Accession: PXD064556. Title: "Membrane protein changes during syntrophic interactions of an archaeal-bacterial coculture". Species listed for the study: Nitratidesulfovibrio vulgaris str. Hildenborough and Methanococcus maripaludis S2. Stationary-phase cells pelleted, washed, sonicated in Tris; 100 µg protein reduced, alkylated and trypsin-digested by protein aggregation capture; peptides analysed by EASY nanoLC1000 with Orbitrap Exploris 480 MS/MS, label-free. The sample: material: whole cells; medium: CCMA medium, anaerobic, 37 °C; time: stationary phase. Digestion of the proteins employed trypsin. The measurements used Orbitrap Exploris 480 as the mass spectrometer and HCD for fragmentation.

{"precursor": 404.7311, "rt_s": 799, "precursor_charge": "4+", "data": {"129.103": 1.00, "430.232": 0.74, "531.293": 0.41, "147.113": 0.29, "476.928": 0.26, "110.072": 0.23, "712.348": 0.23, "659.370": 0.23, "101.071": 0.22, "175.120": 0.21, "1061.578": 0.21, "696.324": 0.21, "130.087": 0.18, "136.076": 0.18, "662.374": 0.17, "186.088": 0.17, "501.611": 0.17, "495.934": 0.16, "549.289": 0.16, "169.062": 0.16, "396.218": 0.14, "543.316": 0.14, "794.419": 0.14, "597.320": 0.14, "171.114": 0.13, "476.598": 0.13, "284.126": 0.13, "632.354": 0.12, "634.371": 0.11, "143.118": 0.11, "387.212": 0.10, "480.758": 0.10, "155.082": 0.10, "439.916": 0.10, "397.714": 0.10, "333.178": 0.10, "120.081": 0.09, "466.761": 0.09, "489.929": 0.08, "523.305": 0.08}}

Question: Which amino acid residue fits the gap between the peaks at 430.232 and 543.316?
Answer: The two peaks differ by 113.084; this matches leucine or isoleucine (L/I), residue mass 113.084.

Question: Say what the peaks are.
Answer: Q immonium at 101.071 | H immonium at 110.072 | y1-H2O+ at 129.103 | y1-NH3+ at 130.087 | a2+ at 143.118 | y1+ at 147.113 | internal-PG at 155.082 | b2+ at 171.114 | internal-GQ at 186.088 | internal-PGE at 284.126 | y3+ at 333.178 | y8++ at 397.714 | y4+ at 430.232 | y14+++ at 439.916 | y16+++ at 501.611 | y11++ at 531.293 | y5+ at 543.316 | b7-H2O+ at 634.371 | y14++ at 659.370 | y8+ at 794.419 | y11+ at 1061.578

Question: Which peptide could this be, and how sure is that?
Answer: IGQGAKPGIGGHLPGEK, probability 0.99

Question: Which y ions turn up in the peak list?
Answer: y1, y3, y4, y5, y8, y11, y14 and y16.